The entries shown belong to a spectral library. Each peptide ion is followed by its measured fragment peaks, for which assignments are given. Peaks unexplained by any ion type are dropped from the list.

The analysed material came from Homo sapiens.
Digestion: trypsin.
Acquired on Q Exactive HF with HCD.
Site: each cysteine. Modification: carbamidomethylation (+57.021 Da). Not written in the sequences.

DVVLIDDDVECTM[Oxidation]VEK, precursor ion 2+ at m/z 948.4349
[129.102,5] "y1-H2O"
[130.086,4] "y1-NH3"
[147.113,6] "y1"
[185.165,8] "int. VL-CO"
[187.108,29] "a2"
[199.180,12] "int. LI-CO"
[213.160,16] "int. VL"
[215.102,77] "b2"
[227.176,4] "int. LI"
[258.145,4] "y2-H2O"
[276.155,5] "y2"
[314.171,100] "b3"
[342.202,5] "int. LID"
[375.223,5] "y3"
[427.255,39] "b4"
[441.271,4] "int. VLID"
[458.262,4] "y4-CH4SO"
[459.172,4] "int. IDDD"
[522.258,6] "y4"
[540.339,4] "b5"
[623.307,9] "y5"
[719.343,5] "y6-CH4SO"
[783.337,12] "y6"
[848.379,7] "y7-CH4SO"
[912.379,17] "y7"
[1011.450,9] "y8"
[1062.479,4] "y9-CH4SO"
[1126.474,8] "y9"
[1177.503,6] "y10-CH4SO"
[1241.504,9] "y10"
[1292.531,25] "y11-CH4SO"
[1356.528,37] "y11"
[1405.612,17] "y12-CH4SO"
[1469.609,20] "y12"
[1518.704,7] "y13-CH4SO"
[1582.695,8] "y13"
Posterior probability: 0.99

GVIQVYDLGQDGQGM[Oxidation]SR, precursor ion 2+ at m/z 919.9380
[129.102,33] "a2"
[136.076,26] "imm Y"
[157.097,24] "b2"
[175.119,53] "y1"
[200.139,24] "int. QV-CO"
[228.135,27] "int. QV"
[242.150,88] "int. IQ"
[270.181,47] "b3"
[341.218,19] "int. VIQ"
[398.239,27] "b4"
[497.306,19] "b5"
[587.288,26] "y6-CH4SO"
[651.288,47] "y6"
[766.315,23] "y7"
[887.396,52] "y9-CH4SO"
[894.370,13] "y8"
[951.394,95] "y9"
[1000.481,36] "y10-CH4SO"
[1064.480,35] "y10"
[1115.504,37] "y11-CH4SO"
[1179.506,48] "y11"
[1278.571,89] "y12-CH4SO"
[1342.569,100] "y12"
[1377.648,34] "y13-CH4SO"
[1441.644,30] "y13"
[1505.706,13] "y14-CH4SO"
Posterior probability: 0.99